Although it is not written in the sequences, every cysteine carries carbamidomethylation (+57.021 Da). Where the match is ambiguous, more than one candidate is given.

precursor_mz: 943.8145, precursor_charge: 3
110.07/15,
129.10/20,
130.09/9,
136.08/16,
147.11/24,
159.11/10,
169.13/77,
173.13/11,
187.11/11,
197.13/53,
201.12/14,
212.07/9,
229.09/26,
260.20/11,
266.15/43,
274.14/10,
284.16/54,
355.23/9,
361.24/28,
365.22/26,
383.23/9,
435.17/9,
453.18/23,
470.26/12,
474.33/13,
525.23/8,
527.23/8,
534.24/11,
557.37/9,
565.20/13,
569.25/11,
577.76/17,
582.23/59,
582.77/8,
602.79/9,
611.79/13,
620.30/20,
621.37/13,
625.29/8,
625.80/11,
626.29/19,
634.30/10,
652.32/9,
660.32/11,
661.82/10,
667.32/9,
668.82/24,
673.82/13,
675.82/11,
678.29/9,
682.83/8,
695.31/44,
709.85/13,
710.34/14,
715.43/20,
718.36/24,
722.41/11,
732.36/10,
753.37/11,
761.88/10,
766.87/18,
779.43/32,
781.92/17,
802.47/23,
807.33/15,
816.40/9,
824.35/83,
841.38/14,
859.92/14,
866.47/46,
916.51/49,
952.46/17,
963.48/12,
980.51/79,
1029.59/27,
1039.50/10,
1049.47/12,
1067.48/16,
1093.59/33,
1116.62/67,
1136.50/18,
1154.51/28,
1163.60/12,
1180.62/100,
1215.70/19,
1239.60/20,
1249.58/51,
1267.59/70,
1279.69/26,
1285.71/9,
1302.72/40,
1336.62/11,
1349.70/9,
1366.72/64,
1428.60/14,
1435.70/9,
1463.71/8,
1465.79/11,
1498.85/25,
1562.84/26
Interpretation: NNSHELEKDSLPVSVSLNSGTM[Oxidation]LTIK (0.99)
Monoisotopic mass: 2828.4226 Da; Precursor mass error: -0.3 ppm; Residues whose order the peaks leave open: S3-H4
Peak assignments: 147.11 y1, 260.20 y2, 361.24 y3, 474.33 y4, 621.37 y5, 722.41 y6, 779.43 y7, 866.47 y8, 980.51 y9, 1093.59 y10, 1180.62 y11, 1279.69 y12, 1366.72 y13, 1465.79 y14, 1562.84 y15, 781.92 y15++, 229.09 b2, 453.18 b4, 582.23 b5, 695.31 b6, 824.35 b7, 952.46 b8, 1067.48 b9, 534.24 b9++, 1154.51 b10, 577.76 b10++, 1267.59 b11, 634.30 b11++, 682.83 b12++, 1463.71 b13, 732.36 b13++, 129.10 y1-H2O, 130.09 y1-NH3, 557.37 y5-CH4SO, 715.43 y7-CH4SO, 802.47 y8-CH4SO, 916.51 y9-CH4SO, 963.48 y9-NH3, 1029.59 y10-CH4SO, 1116.62 y11-CH4SO, 1163.60 y11-NH3, 1215.70 y12-CH4SO, 1302.72 y13-CH4SO, 1349.70 y13-NH3, 1498.85 y15-CH4SO, 212.07 b2-NH3, 435.17 b4-H2O, 565.20 b5-NH3, 678.29 b6-NH3, 807.33 b7-NH3, 1049.47 b9-H2O, 525.23 b9-H2O++, 1136.50 b10-H2O, 569.25 b10-NH3++, 1249.58 b11-H2O, 625.29 b11-H2O++, 673.82 b12-H2O++, 766.87 b14-H2O++, 816.40 b15-H2O++, 859.92 b16-H2O++, 667.32 a6, 1239.60 a11, 159.11 internal VS-CO, 169.13 internal PV-CO, 173.13 internal SL-CO, 187.11 internal VS, 197.13 internal PV, 201.12 internal SL, 266.15 internal PVS-H2O, 274.14 internal SVS, 284.16 internal PVS, 383.23 internal PVSV, 470.26 internal PVSVS, 110.07 H immonium, 625.80 b11-H2O++ 13C

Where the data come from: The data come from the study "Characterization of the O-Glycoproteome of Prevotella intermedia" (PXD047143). Biological source: Prevotella intermedia ATCC 25611 = DSM 20706. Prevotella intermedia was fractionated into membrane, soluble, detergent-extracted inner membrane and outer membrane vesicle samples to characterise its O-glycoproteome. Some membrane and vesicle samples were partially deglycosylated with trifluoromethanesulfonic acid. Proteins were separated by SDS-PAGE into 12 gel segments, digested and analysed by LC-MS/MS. Enzymatic digestion was performed using trypsin. MS/MS acquired on Orbitrap Fusion Lumos.